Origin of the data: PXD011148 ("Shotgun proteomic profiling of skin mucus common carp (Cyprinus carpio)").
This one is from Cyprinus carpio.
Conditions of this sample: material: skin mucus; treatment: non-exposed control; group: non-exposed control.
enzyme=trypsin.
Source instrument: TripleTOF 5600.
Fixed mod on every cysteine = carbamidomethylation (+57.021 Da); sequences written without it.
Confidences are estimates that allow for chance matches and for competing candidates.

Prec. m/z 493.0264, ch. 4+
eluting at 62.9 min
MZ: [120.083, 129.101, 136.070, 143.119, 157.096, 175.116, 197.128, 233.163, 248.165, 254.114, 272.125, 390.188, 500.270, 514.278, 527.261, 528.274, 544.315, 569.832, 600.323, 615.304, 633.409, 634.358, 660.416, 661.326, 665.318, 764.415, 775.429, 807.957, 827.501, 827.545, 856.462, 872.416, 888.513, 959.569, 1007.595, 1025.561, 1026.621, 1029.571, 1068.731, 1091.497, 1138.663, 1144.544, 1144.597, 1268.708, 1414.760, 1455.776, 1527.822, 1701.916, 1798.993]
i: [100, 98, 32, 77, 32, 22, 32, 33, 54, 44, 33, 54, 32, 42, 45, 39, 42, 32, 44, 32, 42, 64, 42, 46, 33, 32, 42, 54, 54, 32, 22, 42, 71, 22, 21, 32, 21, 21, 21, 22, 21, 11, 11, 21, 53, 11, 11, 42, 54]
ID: GLPSSLFELHLDGNKITK
Assignment confidence: 0.99
Alternatives: nothing close
Modified residues: none
Elemental formula: C89H145N23O27
Calculated monoisotopic mass: 1968.0680 Da
Backbone bonds with an ion: 12 of 17
Interpreted peaks: 120.083 (F immonium); 129.101 (y1-H2O); 143.119 (a2); 888.513 (y8); 634.358 (y11²⁺); 248.165 (y2); 1798.993 (y16); 807.957 (y14²⁺); 1414.760 (y12); 527.261 (internal FELH); 254.114 (internal PSS-H2O); 600.323 (y16³⁺); 775.429 (y7); 660.416 (y6); 1701.916 (y15); 272.125 (internal PSS); 764.415 (y13²⁺); 569.832 (y10²⁺); 1025.561 (y9); 1138.663 (y10)